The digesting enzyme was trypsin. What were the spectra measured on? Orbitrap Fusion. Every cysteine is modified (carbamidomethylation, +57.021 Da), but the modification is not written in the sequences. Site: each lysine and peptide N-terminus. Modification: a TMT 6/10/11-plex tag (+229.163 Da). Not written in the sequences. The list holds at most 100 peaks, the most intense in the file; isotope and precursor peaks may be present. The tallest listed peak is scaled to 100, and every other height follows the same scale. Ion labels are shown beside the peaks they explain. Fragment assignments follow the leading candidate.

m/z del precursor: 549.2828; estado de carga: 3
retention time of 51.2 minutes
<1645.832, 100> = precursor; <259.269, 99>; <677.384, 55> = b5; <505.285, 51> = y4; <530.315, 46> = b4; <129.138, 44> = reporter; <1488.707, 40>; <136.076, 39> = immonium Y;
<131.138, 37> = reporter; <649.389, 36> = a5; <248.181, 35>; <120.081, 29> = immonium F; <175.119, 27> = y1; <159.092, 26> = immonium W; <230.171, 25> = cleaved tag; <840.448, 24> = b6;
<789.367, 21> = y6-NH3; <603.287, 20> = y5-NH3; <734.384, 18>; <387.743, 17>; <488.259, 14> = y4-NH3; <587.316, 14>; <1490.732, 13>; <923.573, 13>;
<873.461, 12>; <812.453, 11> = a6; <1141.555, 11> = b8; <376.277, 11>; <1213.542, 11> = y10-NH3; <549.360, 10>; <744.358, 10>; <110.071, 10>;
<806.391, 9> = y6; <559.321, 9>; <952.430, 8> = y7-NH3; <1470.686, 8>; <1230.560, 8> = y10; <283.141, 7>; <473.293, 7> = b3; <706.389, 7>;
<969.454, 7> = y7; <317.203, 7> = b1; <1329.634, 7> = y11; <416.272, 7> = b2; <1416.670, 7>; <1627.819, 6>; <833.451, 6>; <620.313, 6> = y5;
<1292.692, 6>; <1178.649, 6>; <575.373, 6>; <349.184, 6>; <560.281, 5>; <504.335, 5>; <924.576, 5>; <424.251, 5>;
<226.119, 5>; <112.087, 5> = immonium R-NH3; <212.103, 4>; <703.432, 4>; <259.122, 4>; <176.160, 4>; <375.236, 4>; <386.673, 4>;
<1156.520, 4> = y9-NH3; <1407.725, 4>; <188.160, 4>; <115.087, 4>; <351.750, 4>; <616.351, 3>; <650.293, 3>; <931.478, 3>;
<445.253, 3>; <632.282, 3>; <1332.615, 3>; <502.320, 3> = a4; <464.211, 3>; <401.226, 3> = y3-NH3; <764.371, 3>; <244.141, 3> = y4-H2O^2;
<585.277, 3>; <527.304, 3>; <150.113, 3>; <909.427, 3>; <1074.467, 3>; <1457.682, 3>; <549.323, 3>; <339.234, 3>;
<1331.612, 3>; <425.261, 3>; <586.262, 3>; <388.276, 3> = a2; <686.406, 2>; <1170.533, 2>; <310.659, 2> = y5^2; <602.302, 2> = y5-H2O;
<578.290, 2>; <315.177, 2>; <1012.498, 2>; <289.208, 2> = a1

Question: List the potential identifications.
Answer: SVGGFYWDSSRR
Certainty: 99%

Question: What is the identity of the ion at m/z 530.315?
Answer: At m/z 530.315: b4, corresponding to the first 4 residues (SVGG), charge 1+.